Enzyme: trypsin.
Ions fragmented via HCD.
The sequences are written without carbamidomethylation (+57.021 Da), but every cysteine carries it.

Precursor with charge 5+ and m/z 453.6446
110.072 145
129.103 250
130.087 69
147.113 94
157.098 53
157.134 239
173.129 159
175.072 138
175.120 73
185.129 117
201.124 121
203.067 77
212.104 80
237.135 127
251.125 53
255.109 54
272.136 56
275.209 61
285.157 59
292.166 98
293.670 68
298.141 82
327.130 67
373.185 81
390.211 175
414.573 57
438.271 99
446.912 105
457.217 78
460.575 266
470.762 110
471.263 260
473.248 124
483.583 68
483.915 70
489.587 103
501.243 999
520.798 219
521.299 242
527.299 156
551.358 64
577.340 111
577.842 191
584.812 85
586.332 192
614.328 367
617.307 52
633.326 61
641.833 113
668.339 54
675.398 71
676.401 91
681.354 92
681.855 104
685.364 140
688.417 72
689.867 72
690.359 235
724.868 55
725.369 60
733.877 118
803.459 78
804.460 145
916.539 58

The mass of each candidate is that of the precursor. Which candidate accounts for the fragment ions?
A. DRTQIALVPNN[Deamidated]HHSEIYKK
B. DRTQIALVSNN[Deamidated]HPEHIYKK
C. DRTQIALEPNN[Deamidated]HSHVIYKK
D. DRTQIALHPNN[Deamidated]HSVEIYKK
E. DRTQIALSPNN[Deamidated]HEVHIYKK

Answer: E
Matched fragment ions of the b and y series: 12 for A, 13 for B, 12 for C, 12 for D and 19 for E.

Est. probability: 85%
Not ruled out: DRTQIALSPN[Deamidated]NHEVHIYKK (prob. 15%)
Assigned peaks under the best match:
Imm-H 110.072
y(1)-H2O 129.103
y(1)-NH3 130.087
y(1) 147.113
int IA-CO 157.134
int LS-CO 173.129
int IA 185.129
int LS 201.124
int PN 212.104
int VH 237.135
b(4)++ 251.125
b(2)-NH3 255.109
b(2) 272.136
y(2) 275.209
int YK 292.166
int PNN[Deamidated] 327.130
b(3) 373.185
y(9)+++ 390.211
y(3) 438.271
y(11)+++ 460.575
a(4) 473.248
y(12)+++ 489.587
b(4) 501.243
y(8)++ 527.299
y(4) 551.358
y(9)++ 584.812
a(5) 586.332
b(5) 614.328
y(10)-NH3++ 633.326
y(10)++ 641.833
b(6)-NH3 668.339
y(11)-H2O++ 681.354
y(11)-H2O++ iso1 681.855
b(6) 685.364
y(5) 688.417
y(11)++ 690.359
y(12)-H2O++ 724.868
y(12)-NH3++ 725.369
y(12)++ 733.877